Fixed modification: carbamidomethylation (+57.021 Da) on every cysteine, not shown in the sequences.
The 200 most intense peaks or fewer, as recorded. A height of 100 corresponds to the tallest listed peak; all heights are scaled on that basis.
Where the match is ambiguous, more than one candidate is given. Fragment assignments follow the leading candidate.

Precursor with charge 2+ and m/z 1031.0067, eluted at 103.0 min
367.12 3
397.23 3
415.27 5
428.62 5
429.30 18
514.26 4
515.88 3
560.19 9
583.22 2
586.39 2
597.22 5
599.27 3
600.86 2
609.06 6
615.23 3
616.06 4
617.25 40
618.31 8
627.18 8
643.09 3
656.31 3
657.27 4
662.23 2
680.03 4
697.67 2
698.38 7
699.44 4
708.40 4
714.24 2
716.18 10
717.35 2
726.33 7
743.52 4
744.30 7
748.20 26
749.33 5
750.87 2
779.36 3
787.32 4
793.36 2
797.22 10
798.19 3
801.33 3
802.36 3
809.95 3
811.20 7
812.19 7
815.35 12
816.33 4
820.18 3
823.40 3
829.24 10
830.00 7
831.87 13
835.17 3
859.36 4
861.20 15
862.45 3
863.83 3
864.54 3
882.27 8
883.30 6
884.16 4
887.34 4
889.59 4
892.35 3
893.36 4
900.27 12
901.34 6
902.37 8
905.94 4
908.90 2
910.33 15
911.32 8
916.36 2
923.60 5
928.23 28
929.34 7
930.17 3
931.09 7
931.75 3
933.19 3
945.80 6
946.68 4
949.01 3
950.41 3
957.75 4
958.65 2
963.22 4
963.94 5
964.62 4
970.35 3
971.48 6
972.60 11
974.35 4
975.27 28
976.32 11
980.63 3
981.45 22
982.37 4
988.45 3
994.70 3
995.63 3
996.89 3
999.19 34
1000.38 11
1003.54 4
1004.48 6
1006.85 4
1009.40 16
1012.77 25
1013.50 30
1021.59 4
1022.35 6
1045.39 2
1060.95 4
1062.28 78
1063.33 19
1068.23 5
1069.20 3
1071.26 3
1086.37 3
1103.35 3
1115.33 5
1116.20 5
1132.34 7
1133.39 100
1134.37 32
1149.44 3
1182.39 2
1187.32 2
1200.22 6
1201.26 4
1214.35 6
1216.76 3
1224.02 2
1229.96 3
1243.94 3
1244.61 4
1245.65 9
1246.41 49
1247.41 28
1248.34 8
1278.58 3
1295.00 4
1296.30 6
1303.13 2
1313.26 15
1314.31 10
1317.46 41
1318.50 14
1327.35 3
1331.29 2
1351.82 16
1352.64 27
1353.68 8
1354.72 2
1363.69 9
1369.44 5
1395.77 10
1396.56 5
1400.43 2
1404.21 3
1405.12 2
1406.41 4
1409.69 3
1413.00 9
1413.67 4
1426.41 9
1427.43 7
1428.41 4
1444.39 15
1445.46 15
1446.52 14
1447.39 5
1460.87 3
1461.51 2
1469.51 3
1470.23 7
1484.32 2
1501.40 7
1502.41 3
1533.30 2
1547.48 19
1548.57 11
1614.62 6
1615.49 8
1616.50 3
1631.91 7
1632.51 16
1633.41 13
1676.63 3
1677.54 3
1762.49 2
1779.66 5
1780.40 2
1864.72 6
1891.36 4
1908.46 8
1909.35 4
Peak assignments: 560.19: y4; 617.25: y5; 748.20: y6; 861.20: y7; 975.27: y8; 1062.28: y9; 1133.39: y10; 1246.41: y11; 1317.46: y12; 1446.52: y13; 1547.48: y14; 1676.63: y15; 1864.72: y17; 981.45: y18^2; 815.35: b8; 928.23: b9; 999.19: b10; 1086.37: b11; 1444.39: b14; 1632.51: b16; 1779.66: b17; 1115.33: y10-H2O; 797.22: b8-H2O; 910.33: b9-H2O; 1182.39: b12-H2O; 1426.41: b14-H2O; 1614.62: b16-H2O; 1615.49: b16-NH3; 716.18: a7; 900.27: a9; 618.31: y5 M+1; 749.33: y6 M+1; 798.19: b8-H2O M+1; 816.33: b8 M+1; 911.32: b9-H2O M+1; 929.34: b9 M+1; 976.32: y8 M+1; 1000.38: b10 M+1; 1063.33: y9 M+1; 1134.37: y10 M+1; 1247.41: y11 M+1; 1318.50: y12 M+1; 1445.46: b14 M+1; 1447.39: y13 M+1; 1548.57: y14 M+1; 1616.50: b16-NH3 M+1; 1633.41: b16 M+1; 1677.54: y15 M+1
Rank 1: VPSTETEALASNLMGMFEK(+6)
Estimated confidence: 99%
Lower-ranked matches: none found
Modified residues: a heavy SILAC label on K19 | Molecular formula: C82[13C]6H143N21O31S2 | Precursor error: +4.2 ppm | Explained intensity: 52% | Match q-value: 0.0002 | Protein: Rab GDP dissociation inhibitor alpha (Gdi1, P50396) | Location: 119-137 | Taxon: Mus musculus | Observed mass: 2059.999 Da

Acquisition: The sample derives from Mus musculus. Experimental condition: strain: TtT/GF; material: cultured cells; silac mix: vehicle (light) and SB431542 TGFβ receptor I inhibitor (heavy); fraction: fraction 2. For digestion, trypsin was used. Mass spectrometer: LTQ Orbitrap. Fragment tolerance: 0.5 m/z.